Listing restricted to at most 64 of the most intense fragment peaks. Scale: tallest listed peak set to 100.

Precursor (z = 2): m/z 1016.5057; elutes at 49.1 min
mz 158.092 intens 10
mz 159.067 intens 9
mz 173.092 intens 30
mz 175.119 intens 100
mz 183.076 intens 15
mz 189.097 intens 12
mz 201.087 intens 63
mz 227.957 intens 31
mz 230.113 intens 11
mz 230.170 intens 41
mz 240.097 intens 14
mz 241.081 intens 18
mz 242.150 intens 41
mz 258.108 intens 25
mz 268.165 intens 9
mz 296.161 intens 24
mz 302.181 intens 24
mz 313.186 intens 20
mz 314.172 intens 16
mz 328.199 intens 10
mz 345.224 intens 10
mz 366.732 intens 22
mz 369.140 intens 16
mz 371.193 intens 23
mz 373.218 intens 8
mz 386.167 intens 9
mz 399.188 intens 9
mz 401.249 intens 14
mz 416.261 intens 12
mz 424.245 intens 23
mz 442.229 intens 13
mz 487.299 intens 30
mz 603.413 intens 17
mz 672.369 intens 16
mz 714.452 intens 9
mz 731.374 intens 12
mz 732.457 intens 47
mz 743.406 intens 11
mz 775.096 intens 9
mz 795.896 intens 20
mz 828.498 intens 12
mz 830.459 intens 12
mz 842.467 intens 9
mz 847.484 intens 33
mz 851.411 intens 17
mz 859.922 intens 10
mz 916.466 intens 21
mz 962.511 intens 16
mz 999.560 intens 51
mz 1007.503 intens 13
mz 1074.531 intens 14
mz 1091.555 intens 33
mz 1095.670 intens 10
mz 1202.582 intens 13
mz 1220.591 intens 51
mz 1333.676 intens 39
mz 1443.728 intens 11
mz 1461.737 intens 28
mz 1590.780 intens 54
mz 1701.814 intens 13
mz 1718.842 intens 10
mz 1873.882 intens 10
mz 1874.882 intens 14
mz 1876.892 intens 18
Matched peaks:
- 175.119: y1
- 603.413: y3
- 732.457: y4
- 847.484: y5
- 962.511: y6
- 1091.555: y7
- 1220.591: y8
- 1333.676: y9
- 1461.737: y10
- 731.374: y10^2+
- 1590.780: y11
- 795.896: y11^2+
- 1718.842: y12
- 859.922: y12^2+
- 916.466: y13^2+
- 201.087: b2
- 314.172: b3
- 442.229: b4
- 158.092: y1-17
- 714.452: y4-18
- 830.459: y5-17
- 1074.531: y7-17
- 1202.582: y8-18
- 1443.728: y10-18
- 1701.814: y12-17
- 851.411: y12-17^2+
- 183.076: b2-18
- 296.161: b3-18
- 173.092: a2
- 1007.503: parent-18^2+
- 230.113: QE-28 internal
- 240.097: QE-18 internal
- 242.150: LQ internal
- 258.108: QE internal
- 313.186: ALQ internal
- 371.193: LQE internal
- 386.167: QEQ internal
- 230.170: cleaved tag
Peptide: EALQEQLEEDDEAK(tmt)R [0.99]
Mods: a TMT 6/10/11-plex tag on K14 | Molecular formula: C81[13C]4H139N22[15N]O34 | Precursor mass error: +0.4 ppm | Bonds covered: 12 of 14 | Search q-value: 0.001 | Precursor neutral mass: 2030.997 Da | Stretches of unproven order: E1-A2, A13-K14

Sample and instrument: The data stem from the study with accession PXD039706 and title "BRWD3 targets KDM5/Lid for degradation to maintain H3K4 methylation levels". The sample analysed here came from Drosophila melanogaster. Experimental condition: material: embryos; time: 18-24 h after egg laying; extract: anti-HA immunoprecipitation; mixed conditions: BRWD3-HA IP and Oregon-R control IP, 3 replicates each. The proteins were cleaved with trypsin. Mass spectrometer: Orbitrap Fusion. Fragmentation method: HCD.